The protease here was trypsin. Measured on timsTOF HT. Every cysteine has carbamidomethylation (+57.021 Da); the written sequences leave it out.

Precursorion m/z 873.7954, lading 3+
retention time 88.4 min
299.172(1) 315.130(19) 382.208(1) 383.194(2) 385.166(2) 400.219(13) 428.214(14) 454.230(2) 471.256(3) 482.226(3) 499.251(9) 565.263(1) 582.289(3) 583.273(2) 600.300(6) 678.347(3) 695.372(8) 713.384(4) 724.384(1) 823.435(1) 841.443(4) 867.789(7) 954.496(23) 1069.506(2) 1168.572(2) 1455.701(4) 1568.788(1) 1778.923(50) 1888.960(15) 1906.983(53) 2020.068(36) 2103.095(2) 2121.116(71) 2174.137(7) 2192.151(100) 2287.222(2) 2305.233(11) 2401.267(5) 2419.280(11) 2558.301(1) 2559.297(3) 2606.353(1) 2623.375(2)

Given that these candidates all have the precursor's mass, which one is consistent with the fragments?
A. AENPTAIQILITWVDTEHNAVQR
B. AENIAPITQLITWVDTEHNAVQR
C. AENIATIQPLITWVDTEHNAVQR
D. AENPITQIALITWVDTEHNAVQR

The answer is AENIATIQPLITWVDTEHNAVQR, option C.

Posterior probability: 99%
Assigned peaks:
724.384: y6
1069.506: y9 +DTE
1168.572: y10 +V
1455.701: y12 +TW
1568.788: y13 +I
1778.923: y15 +PL
1906.983: y16 +Q
2020.068: y17 +I
2121.116: y18 +T
2192.151: y19 +A
2305.233: y20 +I
2419.280: y21 +N
315.130: b3 +AEN
428.214: b4 +I
499.251: b5 +A
600.300: b6 +T
713.384: b7 +I
841.443: b8 +Q
1888.960: y16-H2O
2103.095: y18-H2O
2174.137: y19-H2O
2287.222: y20-H2O
2401.267: y21-H2O
482.226: b5-NH3
582.289: b6-H2O
583.273: b6-NH3
695.372: b7-H2O
823.435: b8-H2O
400.219: a4
471.256: a5
867.789: parent-H2O+++
299.172: internal NIA